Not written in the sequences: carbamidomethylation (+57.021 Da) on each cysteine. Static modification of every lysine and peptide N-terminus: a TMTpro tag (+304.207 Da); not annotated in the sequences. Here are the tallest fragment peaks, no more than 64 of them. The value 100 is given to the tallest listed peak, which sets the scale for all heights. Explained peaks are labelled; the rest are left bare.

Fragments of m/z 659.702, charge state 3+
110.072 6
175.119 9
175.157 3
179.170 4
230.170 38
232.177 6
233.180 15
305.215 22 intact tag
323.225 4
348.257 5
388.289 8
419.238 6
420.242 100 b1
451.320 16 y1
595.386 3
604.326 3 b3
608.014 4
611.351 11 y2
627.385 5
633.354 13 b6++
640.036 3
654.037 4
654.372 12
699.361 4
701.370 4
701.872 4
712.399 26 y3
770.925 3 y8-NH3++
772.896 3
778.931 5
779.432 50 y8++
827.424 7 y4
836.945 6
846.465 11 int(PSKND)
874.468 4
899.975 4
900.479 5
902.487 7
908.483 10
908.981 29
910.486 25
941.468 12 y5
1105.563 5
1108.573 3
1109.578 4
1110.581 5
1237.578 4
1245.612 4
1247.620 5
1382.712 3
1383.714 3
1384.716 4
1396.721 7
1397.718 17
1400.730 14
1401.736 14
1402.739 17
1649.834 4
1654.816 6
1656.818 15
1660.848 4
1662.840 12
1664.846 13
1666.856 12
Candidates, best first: {"DPSKNDTCK": "confident"}
Elemental formula: C65[13C]21H144N16[15N]6O27S
Theoretical neutral mass: 1976.0819 Da
Matched intensity: 39%
Source protein: Cytochrome b5 type B (CYB5B, O43169)
Residues: 112-120
Protein's organism: Homo sapiens
Precursor neutral mass: 1976.084 Da
Residues whose order the peaks leave open: P2-S3

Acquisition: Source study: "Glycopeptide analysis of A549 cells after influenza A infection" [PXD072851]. Recorded for this sample: organism: Homo sapiens; influenza A virus; strain: A549; material: cells; fraction: F14. Enzyme used for proteolysis: trypsin. Method used for fragmentation: HCD.